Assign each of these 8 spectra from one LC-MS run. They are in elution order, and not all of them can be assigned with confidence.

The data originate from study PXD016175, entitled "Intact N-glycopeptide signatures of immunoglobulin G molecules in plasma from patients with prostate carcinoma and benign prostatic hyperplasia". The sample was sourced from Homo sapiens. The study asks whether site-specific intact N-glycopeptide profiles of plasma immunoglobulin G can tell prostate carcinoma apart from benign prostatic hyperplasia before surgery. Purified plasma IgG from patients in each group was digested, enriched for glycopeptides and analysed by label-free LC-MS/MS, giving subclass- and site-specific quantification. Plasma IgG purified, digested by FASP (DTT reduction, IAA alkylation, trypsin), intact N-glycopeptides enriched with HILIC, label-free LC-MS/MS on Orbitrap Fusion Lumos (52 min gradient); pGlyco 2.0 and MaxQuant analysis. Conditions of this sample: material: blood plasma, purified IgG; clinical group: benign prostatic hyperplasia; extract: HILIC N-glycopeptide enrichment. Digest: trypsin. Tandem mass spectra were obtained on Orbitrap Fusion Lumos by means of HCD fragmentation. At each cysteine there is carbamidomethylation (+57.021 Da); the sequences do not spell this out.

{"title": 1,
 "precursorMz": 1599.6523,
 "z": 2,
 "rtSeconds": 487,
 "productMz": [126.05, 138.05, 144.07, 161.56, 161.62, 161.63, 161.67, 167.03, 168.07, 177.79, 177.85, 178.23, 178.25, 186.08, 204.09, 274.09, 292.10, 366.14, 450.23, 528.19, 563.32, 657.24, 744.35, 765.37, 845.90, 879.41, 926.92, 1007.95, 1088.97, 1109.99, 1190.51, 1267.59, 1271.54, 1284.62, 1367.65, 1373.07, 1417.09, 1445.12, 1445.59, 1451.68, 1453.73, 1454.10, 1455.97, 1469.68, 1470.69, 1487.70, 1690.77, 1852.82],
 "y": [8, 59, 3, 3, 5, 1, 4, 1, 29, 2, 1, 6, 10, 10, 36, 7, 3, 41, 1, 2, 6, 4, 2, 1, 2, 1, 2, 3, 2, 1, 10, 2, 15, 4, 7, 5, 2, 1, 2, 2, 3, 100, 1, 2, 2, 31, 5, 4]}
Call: YKN(+1913.68)NSDISSTR - high, 90%
Precursor error: +0.8 ppm | Cleavages seen: 4 of 10 | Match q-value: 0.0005 | Protein match: Immunoglobulin heavy constant mu (IGHM, P01871) | Location: 44-54 | Measured neutral mass: 3197.290 Da | Order not shown by the fragments: Y1-N3, S5-D6, S8-R11
Explained peaks: 138.05 HexNAc fragment, 144.07 HexNAc fragment, 168.07 HexNAc-2H2O, 186.08 HexNAc-H2O, 204.09 HexNAc, 274.09 NeuAc-H2O, 292.10 NeuAc, 366.14 HexHexNAc, 450.23 y4, 528.19 Hex2HexNAc, 563.32 y5, 657.24 HexHexNAcNeuAc, 744.35 Y1++, 765.37 y7, 845.90 Y2++, 879.41 y8, 926.92 Y3++, 1007.95 Y4++, 1088.97 Y5++, 1284.62 Y0, 1487.70 Y1, 1690.77 Y2, 1852.82 Y3

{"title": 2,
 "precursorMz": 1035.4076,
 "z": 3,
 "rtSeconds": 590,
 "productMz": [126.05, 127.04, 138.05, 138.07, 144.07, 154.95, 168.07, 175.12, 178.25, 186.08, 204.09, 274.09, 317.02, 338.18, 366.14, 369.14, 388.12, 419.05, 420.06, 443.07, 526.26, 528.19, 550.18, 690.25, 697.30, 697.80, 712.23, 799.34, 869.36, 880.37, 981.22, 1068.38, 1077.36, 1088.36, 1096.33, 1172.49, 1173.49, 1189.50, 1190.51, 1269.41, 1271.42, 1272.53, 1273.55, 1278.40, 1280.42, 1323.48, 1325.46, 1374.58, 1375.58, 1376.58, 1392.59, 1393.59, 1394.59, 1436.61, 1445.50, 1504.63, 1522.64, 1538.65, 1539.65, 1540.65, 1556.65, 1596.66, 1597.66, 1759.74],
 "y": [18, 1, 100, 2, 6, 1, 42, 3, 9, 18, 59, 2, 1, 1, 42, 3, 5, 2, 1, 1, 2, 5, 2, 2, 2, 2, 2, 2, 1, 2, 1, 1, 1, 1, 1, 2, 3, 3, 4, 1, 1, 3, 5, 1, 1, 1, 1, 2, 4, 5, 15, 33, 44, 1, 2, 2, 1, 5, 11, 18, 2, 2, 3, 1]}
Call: EEQFN(+1930.69)STYR - high, 90%
Precursor error: -0.4 ppm | Cleavages seen: 3 of 8 | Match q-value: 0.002 | Protein match: Immunoglobulin heavy constant gamma 4 (IGHG4, P01861) | Location: 173-181 | Measured neutral mass: 3103.201 Da | Order not shown by the fragments: E1-N5, S6-T7
Explained peaks: 138.05 HexNAc fragment, 144.07 HexNAc fragment, 168.07 HexNAc-2H2O, 175.12 y1, 186.08 HexNAc-H2O, 204.09 HexNAc, 338.18 y2, 366.14 HexHexNAc, 369.14 b3-H2O, 526.26 y4, 528.19 Hex2HexNAc, 1376.58 Y1, 1522.64 Y1+Fuc

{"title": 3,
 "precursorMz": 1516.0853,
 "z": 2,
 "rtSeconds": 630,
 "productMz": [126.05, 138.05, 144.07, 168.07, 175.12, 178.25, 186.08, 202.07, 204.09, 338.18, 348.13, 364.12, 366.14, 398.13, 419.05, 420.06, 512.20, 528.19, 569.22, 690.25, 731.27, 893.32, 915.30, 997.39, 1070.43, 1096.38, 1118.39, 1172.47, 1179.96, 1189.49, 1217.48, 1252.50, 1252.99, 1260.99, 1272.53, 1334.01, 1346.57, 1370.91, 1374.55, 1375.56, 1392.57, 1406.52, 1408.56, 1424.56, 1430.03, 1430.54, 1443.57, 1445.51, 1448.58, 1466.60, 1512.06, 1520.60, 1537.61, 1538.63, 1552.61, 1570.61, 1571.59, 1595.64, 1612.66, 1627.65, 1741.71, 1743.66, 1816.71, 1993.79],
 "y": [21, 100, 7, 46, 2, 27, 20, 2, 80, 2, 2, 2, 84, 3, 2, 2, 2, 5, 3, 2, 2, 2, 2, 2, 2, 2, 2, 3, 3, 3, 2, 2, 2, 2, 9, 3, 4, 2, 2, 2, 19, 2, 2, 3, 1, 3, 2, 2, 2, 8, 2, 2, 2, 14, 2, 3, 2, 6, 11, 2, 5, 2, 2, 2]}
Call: EEQYNSTYR with an N-glycan of about 1841 Da, composition not settled, taking the precursor as the M+1 isotope peak - high, 90%
Measured neutral mass: 3030.156 Da
Explained peaks: 138.05 HexNAc fragment, 144.07 HexNAc fragment, 168.07 HexNAc-2H2O, 175.12 y1, 186.08 HexNAc-H2O, 204.09 HexNAc, 338.18 y2, 366.14 HexHexNAc, 512.20 HexHexNAcFuc, 528.19 Hex2HexNAc, 997.39 b8-H2O, 1392.57 Y1, 1538.63 Y1+Fuc, 1595.64 Y2, 1741.71 Y2+Fuc

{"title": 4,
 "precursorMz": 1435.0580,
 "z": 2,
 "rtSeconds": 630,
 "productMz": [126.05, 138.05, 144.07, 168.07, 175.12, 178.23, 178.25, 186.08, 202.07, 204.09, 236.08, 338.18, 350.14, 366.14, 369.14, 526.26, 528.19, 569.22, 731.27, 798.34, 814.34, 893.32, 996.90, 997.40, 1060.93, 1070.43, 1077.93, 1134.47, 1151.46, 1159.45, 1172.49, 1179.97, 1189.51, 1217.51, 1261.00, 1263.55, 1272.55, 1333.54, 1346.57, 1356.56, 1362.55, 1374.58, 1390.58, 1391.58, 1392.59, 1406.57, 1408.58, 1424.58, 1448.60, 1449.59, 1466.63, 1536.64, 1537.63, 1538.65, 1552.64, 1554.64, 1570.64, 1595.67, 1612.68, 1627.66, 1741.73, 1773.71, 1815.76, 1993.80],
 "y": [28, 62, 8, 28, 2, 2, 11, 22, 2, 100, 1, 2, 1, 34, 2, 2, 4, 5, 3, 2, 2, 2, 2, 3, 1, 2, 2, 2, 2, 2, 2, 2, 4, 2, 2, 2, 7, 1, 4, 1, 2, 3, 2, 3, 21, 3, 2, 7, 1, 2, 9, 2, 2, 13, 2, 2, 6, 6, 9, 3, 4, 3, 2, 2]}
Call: EEQYNSTYR, glycosylated (about 1679 Da of glycan, composition uncertain), taking the precursor as the M+1 isotope peak - high, 90%
Measured neutral mass: 2868.101 Da
Explained peaks: 138.05 HexNAc fragment, 144.07 HexNAc fragment, 168.07 HexNAc-2H2O, 175.12 y1, 186.08 HexNAc-H2O, 204.09 HexNAc, 338.18 y2, 366.14 HexHexNAc, 369.14 b3-H2O, 526.26 y4, 528.19 Hex2HexNAc, 798.34 Y2++, 997.40 b8-H2O, 1189.51 Y0, 1392.59 Y1, 1538.65 Y1+Fuc, 1595.67 Y2, 1741.73 Y2+Fuc

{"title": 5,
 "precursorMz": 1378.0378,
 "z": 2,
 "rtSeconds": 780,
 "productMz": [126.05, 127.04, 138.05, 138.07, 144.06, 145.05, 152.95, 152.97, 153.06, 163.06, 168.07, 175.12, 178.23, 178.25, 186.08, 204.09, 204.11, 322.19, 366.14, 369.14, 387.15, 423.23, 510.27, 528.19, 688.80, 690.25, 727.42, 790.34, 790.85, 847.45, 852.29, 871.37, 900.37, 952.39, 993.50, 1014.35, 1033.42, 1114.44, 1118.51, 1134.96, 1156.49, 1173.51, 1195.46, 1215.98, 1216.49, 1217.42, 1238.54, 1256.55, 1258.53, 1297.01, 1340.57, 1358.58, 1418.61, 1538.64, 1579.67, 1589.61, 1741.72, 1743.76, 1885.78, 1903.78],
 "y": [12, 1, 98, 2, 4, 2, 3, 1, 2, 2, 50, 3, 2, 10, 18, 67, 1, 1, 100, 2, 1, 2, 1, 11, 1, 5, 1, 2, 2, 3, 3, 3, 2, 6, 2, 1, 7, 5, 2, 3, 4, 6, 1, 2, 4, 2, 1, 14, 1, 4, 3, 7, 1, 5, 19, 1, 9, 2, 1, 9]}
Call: EEQYN(+1581.56)STFR - high, 90%
Precursor error: -1.4 ppm | Cleavages seen: 5 of 8 | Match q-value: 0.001 | Protein match: Immunoglobulin heavy constant gamma 3 (IGHG3, P01860) | Location: 223-231 | Measured neutral mass: 2754.061 Da | Order not shown by the fragments: E1-Q3, Y4-N5
Explained peaks: 138.05 HexNAc fragment, 144.06 HexNAc fragment, 168.07 HexNAc-2H2O, 175.12 y1, 186.08 HexNAc-H2O, 204.09 HexNAc, 322.19 y2, 366.14 HexHexNAc, 369.14 b3-H2O, 387.15 b3, 423.23 y3, 510.27 y4, 528.19 Hex2HexNAc, 688.80 Y1++, 790.34 Y2++, 871.37 Y3++, 952.39 Y4++, 1033.42 Y5++, 1173.51 Y0, 1579.67 Y2, 1741.72 Y3, 1903.78 Y4

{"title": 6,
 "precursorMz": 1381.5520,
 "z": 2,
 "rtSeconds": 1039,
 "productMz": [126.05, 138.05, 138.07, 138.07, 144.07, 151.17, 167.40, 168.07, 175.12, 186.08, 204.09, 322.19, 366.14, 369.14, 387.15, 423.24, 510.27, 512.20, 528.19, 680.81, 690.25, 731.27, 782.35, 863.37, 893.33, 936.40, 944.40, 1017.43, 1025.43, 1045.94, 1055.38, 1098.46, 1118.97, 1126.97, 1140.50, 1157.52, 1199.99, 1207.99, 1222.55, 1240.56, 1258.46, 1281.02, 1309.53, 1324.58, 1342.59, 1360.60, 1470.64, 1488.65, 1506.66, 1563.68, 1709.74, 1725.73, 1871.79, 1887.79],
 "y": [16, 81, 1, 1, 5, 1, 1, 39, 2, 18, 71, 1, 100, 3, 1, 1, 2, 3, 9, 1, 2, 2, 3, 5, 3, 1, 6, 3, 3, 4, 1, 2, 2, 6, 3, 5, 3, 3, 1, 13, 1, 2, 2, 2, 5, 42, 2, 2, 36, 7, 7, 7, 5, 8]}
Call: not identified
Measured neutral mass: 2761.089 Da

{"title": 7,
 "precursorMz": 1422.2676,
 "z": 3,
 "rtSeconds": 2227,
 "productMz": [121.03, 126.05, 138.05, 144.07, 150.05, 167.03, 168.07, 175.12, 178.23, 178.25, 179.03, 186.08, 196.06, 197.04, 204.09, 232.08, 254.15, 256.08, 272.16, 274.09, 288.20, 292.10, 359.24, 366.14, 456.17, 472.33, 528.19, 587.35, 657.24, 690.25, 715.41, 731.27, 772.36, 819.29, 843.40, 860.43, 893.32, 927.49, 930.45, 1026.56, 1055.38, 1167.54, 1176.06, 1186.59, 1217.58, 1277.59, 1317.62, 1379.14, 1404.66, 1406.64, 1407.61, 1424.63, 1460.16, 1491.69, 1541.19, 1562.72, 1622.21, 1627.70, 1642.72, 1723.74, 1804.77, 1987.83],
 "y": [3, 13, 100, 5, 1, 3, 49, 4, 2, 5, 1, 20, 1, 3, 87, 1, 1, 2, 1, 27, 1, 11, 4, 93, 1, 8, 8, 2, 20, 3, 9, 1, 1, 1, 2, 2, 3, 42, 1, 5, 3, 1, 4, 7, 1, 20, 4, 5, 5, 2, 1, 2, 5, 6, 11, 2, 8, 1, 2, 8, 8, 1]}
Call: no peptide assigned
Measured neutral mass: 4263.781 Da

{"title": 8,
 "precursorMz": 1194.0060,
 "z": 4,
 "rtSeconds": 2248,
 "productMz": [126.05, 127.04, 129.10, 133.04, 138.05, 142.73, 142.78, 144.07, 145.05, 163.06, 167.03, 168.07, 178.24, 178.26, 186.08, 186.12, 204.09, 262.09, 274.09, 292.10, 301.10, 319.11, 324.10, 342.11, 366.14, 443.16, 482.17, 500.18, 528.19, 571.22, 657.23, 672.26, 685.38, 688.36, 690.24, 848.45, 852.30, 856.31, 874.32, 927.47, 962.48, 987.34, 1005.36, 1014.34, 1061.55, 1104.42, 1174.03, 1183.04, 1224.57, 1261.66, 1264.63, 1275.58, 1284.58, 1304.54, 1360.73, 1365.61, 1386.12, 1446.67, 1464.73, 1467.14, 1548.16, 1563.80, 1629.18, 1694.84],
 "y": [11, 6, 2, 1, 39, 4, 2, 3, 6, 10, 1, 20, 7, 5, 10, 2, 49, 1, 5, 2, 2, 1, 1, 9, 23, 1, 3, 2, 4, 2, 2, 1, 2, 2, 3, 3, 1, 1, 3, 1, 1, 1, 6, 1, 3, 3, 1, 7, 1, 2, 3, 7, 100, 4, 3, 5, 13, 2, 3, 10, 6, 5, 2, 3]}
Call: STGKPTLYNVSLVM(+15.99)SDTAGTCY, glycosylated (about 2392 Da of glycan, composition uncertain) - high, 90%
Measured neutral mass: 4771.995 Da
Explained peaks: 133.04 Imm-C(cam), 138.05 HexNAc fragment, 144.07 HexNAc fragment, 168.07 HexNAc-2H2O, 186.08 HexNAc-H2O, 186.12 int. GK, 204.09 HexNAc, 262.09 int. TC, 274.09 NeuAc-H2O, 292.10 NeuAc, 301.10 int. GTC-H2O, 319.11 int. GTC, 324.10 y2-H2O, 342.11 y2, 366.14 HexHexNAc, 443.16 y3, 482.17 y4-H2O, 500.18 y4, 528.19 Hex2HexNAc, 571.22 y5, 657.23 HexHexNAcNeuAc, 672.26 y6, 685.38 b7, 688.36 int. PTLYNV, 848.45 b8, 856.31 y8-H2O, 874.32 y8, 962.48 b9, 1061.55 b10, 1261.66 b12, 1360.73 b13, 1365.61 Y1+Fuc++, 1467.14 Y2+Fuc++